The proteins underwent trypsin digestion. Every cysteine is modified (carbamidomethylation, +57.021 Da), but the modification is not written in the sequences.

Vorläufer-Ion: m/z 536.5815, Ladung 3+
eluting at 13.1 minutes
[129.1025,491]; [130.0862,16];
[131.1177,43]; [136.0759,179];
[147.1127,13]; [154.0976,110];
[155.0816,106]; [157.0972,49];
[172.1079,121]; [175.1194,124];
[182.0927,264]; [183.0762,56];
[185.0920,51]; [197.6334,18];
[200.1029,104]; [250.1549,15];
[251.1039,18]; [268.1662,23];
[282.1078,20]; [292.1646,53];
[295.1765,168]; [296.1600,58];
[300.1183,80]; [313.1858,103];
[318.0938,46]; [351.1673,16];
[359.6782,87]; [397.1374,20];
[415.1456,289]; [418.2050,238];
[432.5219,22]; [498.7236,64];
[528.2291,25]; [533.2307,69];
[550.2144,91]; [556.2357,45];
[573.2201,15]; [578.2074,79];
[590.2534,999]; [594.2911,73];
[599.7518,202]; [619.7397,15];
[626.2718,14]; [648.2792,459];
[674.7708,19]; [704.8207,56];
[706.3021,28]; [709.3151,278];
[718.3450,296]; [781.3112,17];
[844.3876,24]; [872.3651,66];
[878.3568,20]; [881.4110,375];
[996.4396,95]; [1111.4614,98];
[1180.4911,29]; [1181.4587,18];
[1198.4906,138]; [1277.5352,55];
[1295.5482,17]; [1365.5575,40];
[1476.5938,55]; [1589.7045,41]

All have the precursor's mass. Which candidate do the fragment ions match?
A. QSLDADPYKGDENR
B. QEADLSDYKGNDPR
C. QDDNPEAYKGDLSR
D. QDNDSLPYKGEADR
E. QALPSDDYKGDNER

E; QALPSDDYKGDNER.

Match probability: 99%
Ions assigned: [(136.0759, "immonium Y"), (157.0972, "int PS-28"), (172.1079, "a2"), (175.1194, "y1"), (182.0927, "b2-18"), (183.0762, "b2-17"), (185.0920, "int PS"), (200.1029, "b2"), (282.1078, "int PSD-18"), (292.1646, "int YK"), (295.1765, "b3-18"), (296.1600, "b3-17"), (300.1183, "int PSD"), (313.1858, "b3"), (318.0938, "int SDD"), (351.1673, "y6-17^2"), (359.6782, "y6^2"), (415.1456, "int PSDD"), (418.2050, "y3"), (432.5219, "y11^3"), (498.7236, "y8^2"), (533.2307, "y4"), (556.2357, "y9^2"), (573.2201, "y5-17"), (578.2074, "int PSDDY"), (590.2534, "y5"), (594.2911, "b6-18"), (599.7518, "y10^2"), (648.2792, "y11^2"), (704.8207, "y12^2"), (706.3021, "int PSDDYK"), (709.3151, "b7-18"), (718.3450, "y6"), (881.4110, "y7"), (996.4396, "y8"), (1111.4614, "y9"), (1180.4911, "y10-18"), (1181.4587, "y10-17"), (1198.4906, "y10"), (1277.5352, "y11-18"), (1295.5482, "y11")]